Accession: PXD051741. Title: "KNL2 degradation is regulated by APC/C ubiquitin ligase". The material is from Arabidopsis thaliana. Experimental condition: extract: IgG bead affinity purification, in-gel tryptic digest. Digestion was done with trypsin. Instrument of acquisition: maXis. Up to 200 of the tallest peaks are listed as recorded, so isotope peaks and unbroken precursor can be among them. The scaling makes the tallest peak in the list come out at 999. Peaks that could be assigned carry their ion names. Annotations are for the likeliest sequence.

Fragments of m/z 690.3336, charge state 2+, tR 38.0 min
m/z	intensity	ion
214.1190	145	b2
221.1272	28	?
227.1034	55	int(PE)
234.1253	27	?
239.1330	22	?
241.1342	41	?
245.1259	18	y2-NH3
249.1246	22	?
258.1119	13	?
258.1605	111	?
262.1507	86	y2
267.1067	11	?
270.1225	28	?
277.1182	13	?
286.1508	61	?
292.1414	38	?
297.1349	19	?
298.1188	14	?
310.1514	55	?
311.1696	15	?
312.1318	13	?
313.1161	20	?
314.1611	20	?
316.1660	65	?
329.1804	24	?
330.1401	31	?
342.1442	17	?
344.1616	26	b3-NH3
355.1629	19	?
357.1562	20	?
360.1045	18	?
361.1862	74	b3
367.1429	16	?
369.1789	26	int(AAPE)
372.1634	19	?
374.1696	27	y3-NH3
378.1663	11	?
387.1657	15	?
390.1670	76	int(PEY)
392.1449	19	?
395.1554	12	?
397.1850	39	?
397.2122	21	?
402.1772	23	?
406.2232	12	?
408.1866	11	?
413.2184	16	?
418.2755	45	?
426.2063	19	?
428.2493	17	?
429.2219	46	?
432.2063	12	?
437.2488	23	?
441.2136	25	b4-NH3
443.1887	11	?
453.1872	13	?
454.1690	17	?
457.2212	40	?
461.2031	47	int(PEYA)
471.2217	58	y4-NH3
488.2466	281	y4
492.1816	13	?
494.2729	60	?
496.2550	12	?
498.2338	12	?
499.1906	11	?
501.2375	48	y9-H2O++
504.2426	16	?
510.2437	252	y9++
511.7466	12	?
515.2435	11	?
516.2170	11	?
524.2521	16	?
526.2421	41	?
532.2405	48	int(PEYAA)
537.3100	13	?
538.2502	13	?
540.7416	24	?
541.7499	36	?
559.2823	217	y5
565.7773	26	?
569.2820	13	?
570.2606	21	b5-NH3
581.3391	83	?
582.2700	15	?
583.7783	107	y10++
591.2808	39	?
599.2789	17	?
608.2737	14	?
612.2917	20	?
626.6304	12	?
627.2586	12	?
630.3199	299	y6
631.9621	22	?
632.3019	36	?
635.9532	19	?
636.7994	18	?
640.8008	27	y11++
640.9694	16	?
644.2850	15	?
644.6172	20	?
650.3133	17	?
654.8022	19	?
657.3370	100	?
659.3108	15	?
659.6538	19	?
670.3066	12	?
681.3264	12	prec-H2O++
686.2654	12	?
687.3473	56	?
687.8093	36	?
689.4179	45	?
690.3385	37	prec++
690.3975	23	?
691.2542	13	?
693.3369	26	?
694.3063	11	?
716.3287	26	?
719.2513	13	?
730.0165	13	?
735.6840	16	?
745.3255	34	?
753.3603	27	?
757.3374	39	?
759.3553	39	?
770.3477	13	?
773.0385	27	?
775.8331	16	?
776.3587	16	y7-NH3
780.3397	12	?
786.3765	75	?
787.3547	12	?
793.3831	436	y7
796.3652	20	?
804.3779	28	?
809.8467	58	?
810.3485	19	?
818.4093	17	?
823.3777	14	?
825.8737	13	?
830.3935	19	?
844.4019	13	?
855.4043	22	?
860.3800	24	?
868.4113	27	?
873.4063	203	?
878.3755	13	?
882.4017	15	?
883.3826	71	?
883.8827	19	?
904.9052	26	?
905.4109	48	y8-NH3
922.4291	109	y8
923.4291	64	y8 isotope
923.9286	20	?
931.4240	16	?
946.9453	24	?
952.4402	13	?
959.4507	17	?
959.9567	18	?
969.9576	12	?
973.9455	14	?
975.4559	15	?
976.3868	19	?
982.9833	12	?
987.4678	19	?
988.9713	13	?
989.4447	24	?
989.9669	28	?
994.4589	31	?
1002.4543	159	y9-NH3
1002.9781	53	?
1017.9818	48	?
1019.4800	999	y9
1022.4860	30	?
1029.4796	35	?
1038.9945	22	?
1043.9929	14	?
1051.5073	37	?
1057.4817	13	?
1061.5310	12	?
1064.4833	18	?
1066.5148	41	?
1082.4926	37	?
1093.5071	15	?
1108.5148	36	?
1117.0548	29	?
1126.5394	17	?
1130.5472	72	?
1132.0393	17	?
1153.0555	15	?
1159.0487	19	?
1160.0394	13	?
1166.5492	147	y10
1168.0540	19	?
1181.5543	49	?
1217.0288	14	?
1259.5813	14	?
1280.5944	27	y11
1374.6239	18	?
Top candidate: VNFPEYAAPESR 0.99
Modifications: none | Bonds covered: 9 of 11 | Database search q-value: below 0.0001 | Precursor neutral mass: 1378.653 Da